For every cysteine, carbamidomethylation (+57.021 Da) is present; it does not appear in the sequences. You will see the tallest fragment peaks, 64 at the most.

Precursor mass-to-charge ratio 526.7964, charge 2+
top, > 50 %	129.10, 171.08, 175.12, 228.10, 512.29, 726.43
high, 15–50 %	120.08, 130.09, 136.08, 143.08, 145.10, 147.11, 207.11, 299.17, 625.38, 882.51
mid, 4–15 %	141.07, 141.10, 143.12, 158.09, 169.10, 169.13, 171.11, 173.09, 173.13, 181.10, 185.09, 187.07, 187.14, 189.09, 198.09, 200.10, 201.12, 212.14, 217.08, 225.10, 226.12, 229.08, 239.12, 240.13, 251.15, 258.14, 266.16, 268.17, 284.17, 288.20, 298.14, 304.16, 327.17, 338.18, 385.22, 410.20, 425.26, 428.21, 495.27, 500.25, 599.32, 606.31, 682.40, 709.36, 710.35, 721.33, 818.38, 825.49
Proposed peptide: (+26)-SGGVTISHLR - 0.85 or anything else - 0.15
Calculated monoisotopic mass: 1051.5774 Da | Share of listed intensity explained: 53% | Backbone bonds with an ion: 8 of 9 | Protein: Pyruvate-ferredoxin oxidoreductase (TDE_2198, Q73KL9) | Residues: 459-468 | Precursor neutral mass: 1051.578 Da
Fragment annotation: b3 = 228.10 | y6 = 726.43 | y1 = 175.12 | y4 = 512.29 | b2 = 171.08 | a2 = 143.08 | y5 = 625.38 | a4 = 299.17 | y8 = 882.51 | int(VT) = 201.12 | int(VT-CO) = 173.13 | y1-NH3 = 158.09 | b5-H2O = 410.20 | int(SH) = 225.10 | int(HL) = 251.15 | b4 = 327.17 | int(ISH) = 338.18 | y3 = 425.26 | y7 = 825.49 | y2 = 288.20 | int(GVT-H2O) = 240.13 | a3 = 200.10 | int(GVT) = 258.14 | y4-NH3 = 495.27 | b5 = 428.21

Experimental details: The origin of the sample is Treponema denticola ATCC 35405. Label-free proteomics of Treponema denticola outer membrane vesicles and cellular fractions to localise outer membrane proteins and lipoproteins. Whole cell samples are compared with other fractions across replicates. The sample: strain: ATCC 35405. Peptides were produced with trypsin as the protease. Fragmentation by HCD; spectra measured on Q Exactive.